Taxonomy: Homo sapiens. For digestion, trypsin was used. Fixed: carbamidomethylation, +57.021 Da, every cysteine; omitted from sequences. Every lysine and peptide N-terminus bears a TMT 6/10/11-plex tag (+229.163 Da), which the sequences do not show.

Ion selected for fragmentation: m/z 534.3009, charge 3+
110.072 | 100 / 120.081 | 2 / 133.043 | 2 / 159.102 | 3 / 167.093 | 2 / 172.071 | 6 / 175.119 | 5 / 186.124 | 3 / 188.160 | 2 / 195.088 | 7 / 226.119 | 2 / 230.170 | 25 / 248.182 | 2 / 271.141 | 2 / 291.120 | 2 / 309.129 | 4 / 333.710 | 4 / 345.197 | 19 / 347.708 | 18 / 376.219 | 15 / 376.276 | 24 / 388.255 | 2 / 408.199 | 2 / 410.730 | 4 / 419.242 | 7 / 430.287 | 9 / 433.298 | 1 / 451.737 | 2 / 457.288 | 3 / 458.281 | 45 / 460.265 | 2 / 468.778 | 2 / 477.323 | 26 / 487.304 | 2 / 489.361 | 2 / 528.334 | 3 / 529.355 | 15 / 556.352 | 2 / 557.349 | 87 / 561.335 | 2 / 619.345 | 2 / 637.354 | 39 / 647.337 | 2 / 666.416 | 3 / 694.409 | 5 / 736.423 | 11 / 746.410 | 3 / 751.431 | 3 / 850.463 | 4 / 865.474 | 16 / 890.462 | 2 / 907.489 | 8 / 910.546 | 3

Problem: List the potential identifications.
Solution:
1) DLVHGNVCTK [0.99]

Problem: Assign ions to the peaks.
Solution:
| m/z | ion |
|---|---|
| 110.072 | Imm-H |
| 557.349 | b3 |
| 458.281 | b2 |
| 637.354 | y3 |
| 477.323 | y2 |
| 230.170 | whole tag |
| 376.276 | y1 |
| 345.197 | b1 |
| 347.708 | b4(2+) |
| 865.474 | b6 |
| 376.219 | b5(2+) |
| 529.355 | a3 |
| 736.423 | y4 |
| 430.287 | a2 |
| 907.489 | y6 |
| 195.088 | internal HG |
| 172.071 | internal GN |
| 694.409 | b4 |
| 850.463 | y5 |
| 309.129 | internal HGN |
| 666.416 | a4 |
| 751.431 | b5 |
| 890.462 | y6-NH3 |
| 271.141 | internal GNV |
| 133.043 | Imm-C(cam) |
| 619.345 | y3-H2O |
| 408.199 | internal VHGN |
| 167.093 | internal HG-CO |

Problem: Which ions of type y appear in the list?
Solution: y1, y2, y3, y4, y5 and y6.

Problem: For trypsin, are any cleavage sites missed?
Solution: It has none.

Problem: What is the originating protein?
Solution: Tyrosine-protein kinase JAK1 (JAK1, P23458), residues 709 to 718.

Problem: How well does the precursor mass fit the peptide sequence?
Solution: The computed m/z is 534.3009; the error is therefore 0.0 ppm.